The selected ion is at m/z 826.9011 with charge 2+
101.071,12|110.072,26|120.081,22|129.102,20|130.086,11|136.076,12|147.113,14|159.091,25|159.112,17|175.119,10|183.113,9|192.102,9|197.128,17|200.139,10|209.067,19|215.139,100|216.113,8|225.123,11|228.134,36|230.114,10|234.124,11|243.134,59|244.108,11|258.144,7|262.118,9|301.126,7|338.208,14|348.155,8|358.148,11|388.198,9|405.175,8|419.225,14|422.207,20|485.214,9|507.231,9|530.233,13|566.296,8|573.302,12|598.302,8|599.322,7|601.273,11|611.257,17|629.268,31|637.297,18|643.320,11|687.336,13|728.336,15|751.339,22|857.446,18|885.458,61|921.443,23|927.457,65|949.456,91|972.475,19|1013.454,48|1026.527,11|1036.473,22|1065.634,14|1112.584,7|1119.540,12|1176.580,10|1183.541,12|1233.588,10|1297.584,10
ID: EILNFDGLNSQM(ox)QK, confident
Mods: oxidation on M12
Molecular formula: C70H113N19O25S
Monoisotopic mass: 1651.7876 Da
Precursor error: +0.0 ppm
Backbone bonds with an ion: 9 of 13
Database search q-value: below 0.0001
Protein match: Ribosome-recycling factor, mitochondrial (mRRF1, Q8T0M6)
Residues: 73-86
Organism: Drosophila melanogaster
Precursor neutral mass: 1651.788 Da
Ion assignments: 215.139 = a(2) | 243.134 = b(2) | 921.443 = y(8) | 120.081 = immonium F | 1036.473 = y(9) | 751.339 = y(6) | 422.207 = y(3) | 129.102 = y(1)-H2O | 972.475 = y(9)-CH4SO | 857.446 = y(8)-CH4SO | 637.297 = y(5) | 147.113 = y(1) | 338.208 = b(3)-H2O | 1119.540 = y(10)-CH4SO | 573.302 = y(5)-CH4SO | 101.071 = immonium Q | 1183.541 = y(10) | 225.123 = b(2)-H2O | 130.086 = y(1)-NH3 | 1297.584 = y(11) | 1233.588 = y(11)-CH4SO | 258.144 = y(2)-NH3 | 599.322 = b(5)-H2O

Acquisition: Taxonomy: Drosophila melanogaster. Digested with trypsin. Instrument used: Q Exactive. Fragmentation used: HCD.